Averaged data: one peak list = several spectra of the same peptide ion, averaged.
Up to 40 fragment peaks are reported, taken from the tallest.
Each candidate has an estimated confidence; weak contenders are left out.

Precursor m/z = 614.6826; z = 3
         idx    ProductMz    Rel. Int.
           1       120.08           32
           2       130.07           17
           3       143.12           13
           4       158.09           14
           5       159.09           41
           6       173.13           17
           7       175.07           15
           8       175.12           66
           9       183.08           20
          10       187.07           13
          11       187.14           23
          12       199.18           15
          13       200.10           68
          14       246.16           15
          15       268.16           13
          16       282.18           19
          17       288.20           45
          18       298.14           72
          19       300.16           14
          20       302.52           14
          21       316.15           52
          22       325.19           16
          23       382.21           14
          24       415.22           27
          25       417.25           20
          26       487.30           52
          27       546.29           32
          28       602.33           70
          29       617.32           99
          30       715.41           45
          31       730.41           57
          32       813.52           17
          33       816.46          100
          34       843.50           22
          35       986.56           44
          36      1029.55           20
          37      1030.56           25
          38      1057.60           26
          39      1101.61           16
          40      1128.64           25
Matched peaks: 175.12: y1 +R | 246.16: y2 +A | 487.30: y4 +QL | 602.33: y5 +D | 715.41: y6 +L | 816.46: y7 +T | 986.56: y9 +GI | 1057.60: y10 +A | 1128.64: y11 +A | 316.15: b3 +DSL | 415.22: b4 +V | 158.09: y1-NH3 | 298.14: b3-H2O | 175.07: a2 | 200.10: int AAG
Interpretation: DSLVVSIAAGITLDQLAR
Match probability: 99%
Alternatives: nothing close
Intensity explained: 52%

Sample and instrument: The biological source of the sample is Escherichia coli. MS2 fragmentation method: HCD.